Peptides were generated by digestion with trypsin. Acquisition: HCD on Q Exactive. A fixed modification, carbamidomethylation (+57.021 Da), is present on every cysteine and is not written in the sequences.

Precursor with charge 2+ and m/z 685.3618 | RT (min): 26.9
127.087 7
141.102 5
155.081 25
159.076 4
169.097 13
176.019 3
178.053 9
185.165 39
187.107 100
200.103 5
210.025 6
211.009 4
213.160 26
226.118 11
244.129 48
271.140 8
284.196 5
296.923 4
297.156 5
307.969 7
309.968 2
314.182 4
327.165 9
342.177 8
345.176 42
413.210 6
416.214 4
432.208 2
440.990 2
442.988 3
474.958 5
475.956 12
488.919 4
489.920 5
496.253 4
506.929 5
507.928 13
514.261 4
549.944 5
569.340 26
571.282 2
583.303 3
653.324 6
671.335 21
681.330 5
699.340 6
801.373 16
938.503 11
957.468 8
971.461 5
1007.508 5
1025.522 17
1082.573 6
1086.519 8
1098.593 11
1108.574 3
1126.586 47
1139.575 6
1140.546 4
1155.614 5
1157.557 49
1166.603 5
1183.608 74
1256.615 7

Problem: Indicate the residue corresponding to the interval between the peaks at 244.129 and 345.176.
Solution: The gap comes to 101.047. The residue that fits is threonine (T), residue mass 101.048.

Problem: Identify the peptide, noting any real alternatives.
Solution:
1. IVAERPGTNSTGPA (very likely, 90%)

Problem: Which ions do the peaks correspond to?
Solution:
- y2, 187.107
- y3, 244.129
- y4, 345.176
- y5, 432.208
- y9, 801.373
- y10, 957.468
- y11, 1086.519
- y12, 1157.557
- y13, 1256.615
- b2, 213.160
- b3, 284.196
- b5, 569.340
- b9, 938.503
- b11, 1126.586
- b12, 1183.608
- y2-18, 169.097
- y3-18, 226.118
- y4-18, 327.165
- b11-18, 1108.574
- b12-18^2+, 583.303
- a2, 185.165
- a11, 1098.593
- a12, 1155.614
- PG-28 internal, 127.087
- PG internal, 155.081
- GT internal, 159.076

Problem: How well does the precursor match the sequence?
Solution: From the calculated m/z, 685.3571, an error of +6.8 ppm follows.